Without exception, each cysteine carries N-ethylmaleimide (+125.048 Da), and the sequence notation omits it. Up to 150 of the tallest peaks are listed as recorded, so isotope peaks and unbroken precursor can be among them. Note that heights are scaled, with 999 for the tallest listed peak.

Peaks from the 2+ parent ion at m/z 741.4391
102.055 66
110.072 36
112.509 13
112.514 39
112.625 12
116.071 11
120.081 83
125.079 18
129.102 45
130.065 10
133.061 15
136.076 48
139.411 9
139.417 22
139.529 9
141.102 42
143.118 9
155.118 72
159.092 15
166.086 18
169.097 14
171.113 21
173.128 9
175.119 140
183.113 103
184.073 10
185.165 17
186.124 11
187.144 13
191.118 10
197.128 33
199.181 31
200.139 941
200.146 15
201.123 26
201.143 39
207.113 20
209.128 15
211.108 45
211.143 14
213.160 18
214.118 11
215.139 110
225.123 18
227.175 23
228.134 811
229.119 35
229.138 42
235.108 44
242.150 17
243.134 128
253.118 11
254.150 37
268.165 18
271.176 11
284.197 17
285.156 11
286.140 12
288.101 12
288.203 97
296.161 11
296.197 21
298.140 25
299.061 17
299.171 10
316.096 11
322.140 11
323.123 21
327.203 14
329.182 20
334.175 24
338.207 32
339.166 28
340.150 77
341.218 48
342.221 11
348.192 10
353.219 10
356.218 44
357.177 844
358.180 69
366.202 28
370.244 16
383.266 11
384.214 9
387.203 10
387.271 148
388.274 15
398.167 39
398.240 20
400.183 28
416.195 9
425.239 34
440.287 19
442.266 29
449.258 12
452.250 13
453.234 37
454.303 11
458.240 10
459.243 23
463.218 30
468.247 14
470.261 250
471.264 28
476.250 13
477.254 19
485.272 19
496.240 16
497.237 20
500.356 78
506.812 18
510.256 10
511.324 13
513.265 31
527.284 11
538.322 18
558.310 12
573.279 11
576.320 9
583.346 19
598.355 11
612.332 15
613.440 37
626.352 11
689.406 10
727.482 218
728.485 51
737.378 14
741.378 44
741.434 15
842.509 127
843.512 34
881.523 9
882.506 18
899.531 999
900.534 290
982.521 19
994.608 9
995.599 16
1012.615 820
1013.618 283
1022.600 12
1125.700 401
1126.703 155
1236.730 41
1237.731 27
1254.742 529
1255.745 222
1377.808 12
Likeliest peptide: NIEILGDNLIVIR (firm)
PTMs: none
Monoisotopic mass: 1480.8613 Da
Precursor mass error: +1.6 ppm
Backbone bonds with an ion: 11 of 12
Precursor neutral mass: 1480.864 Da
Specificity: one end was not made by the enzyme
Interpreted peaks:
mz,ion
899.531,y8
200.139,a2
357.177,b3
1012.615,y9
228.134,b2
1254.742,y11
1125.700,y10
900.534,y8 isotope
1013.618,y9 isotope
470.261,b4
1255.745,y11 isotope
727.482,y6
1126.703,y10 isotope
387.271,y3
175.119,y1
243.134,int(IE)
842.509,y7
215.139,int(IE-CO)
288.203,y2
500.356,y4
340.150,b3-NH3
358.180,b3 isotope
102.055,immonium E
728.485,y6 isotope
341.218,int(NLI)
211.108,b2-NH3
356.218,int(IEI)
229.138,b2 isotope
1236.730,y11-H2O
201.143,a2 isotope
453.234,b4-NH3
613.440,y5
843.512,y7 isotope
338.207,int(IEI-H2O)
199.181,int(IL-CO)
442.266,a4
471.264,b4 isotope
339.166,b3-H2O
400.183,int(LGDN)
1237.731,y11-H2O isotope
227.175,int(IL)
171.113,int(LG)
329.182,a3
982.521,b9
583.346,b5
440.287,int(NLIV)
882.506,y8-NH3
225.123,int(IE-H2O)
213.160,int(IV)
506.812,y9 2+
284.197,int(ILG)
185.165,int(IV-CO)
370.244,y3-NH3
388.274,y3 isotope
741.434,prec 2+
737.378,b7-H2O
452.250,b4-H2O
286.140,int(LGD)
271.176,y2-NH3
342.221,int(NLI) isotope
881.523,y8-H2O
143.118,int(LG-CO)
994.608,y9-H2O

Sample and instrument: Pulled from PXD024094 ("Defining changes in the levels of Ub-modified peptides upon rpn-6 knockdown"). The sample analysed here came from Caenorhabditis elegans. Sample conditions: material: whole worms; genotype: wild type; time: day 5 of adulthood; extract: diGly (K-ε-GG) peptide enrichment; treatment: vector RNAi (control). The peptides come from proteins digested with trypsin. Recorded with HCD fragmentation (instrument: Q Exactive HF).